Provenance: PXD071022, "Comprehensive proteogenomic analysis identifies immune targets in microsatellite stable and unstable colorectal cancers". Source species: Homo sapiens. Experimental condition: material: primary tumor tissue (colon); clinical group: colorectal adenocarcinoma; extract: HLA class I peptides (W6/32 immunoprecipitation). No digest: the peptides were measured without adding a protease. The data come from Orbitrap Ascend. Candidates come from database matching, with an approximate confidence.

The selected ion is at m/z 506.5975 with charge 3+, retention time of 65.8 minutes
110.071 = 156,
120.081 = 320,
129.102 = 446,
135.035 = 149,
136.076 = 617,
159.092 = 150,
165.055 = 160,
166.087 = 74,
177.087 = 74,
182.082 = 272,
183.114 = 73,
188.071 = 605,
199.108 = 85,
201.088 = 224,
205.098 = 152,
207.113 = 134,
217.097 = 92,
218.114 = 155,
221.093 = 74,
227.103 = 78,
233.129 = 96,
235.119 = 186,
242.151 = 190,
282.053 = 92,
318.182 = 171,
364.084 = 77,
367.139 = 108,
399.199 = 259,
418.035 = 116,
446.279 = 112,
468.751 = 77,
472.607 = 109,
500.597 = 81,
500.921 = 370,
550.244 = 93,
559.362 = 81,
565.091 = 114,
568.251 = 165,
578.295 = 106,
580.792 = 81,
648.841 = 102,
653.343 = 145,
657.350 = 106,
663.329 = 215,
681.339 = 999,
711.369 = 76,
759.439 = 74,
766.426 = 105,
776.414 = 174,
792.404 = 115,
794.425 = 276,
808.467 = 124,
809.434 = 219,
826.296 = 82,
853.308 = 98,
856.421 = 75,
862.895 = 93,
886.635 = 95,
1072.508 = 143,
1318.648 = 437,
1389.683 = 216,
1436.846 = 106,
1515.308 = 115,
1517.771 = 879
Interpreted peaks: 205.098 [y_1]; 318.182 [y_2]; 446.279 [y_3]; 559.362 [y_4]; 578.295 [y_9^2]; 1318.648 [y_10]; 1389.683 [y_11]; 1072.508 [b_9]; 657.350 [b_11^2]; 468.751 [y_7-NH3^2]; 183.114 [b_2-NH3]; 648.841 [b_11-NH3^2]; 500.597 [p-H2O^3]; 500.921 [p-NH3^3]; 1517.771 [p]; 110.071 [imm. H]; 136.076 [imm. Y]; 159.092 [imm. W]
Call: KAYSDQEHIKLW - very high
Mods: none
Chemical formula: C70H104N18O20
Calculated monoisotopic mass: 1516.7674 Da
Precursor error: +2.1 ppm
Intensity explained: 34%
Bond coverage: 7 of 11
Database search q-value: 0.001
Source protein: Chromodomain-helicase-DNA-binding protein 2 (CHD2, O14647)
Organism: Homo sapiens